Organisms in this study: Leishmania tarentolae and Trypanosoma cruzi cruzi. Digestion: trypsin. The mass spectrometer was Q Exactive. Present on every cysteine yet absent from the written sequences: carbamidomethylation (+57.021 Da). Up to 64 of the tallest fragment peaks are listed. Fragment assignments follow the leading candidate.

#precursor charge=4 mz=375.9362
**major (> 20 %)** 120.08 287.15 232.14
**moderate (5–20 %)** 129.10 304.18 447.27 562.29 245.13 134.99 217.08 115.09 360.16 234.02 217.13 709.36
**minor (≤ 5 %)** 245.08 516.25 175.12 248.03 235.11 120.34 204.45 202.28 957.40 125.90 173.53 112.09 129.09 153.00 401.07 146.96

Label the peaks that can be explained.
175.12: y1; 232.14: y2; 447.27: y4; 562.29: y5; 709.36: y6; 304.18: b2; 287.15: b2-NH3; 217.08: internal DE-CO; 217.13: internal PF-CO; 245.08: internal DE; 245.13: internal PF; 360.16: internal PFD; 516.25: internal RPFD; 112.09: imm. R-NH3; 120.08: imm. F

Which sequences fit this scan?
FRPFDEFDSKGR 99%

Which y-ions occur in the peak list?
y1, y2, y4, y5 and y6.

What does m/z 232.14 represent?
The peak at m/z 232.14 belongs to y2, i.e. the last 2 residues (GR), charge 1+.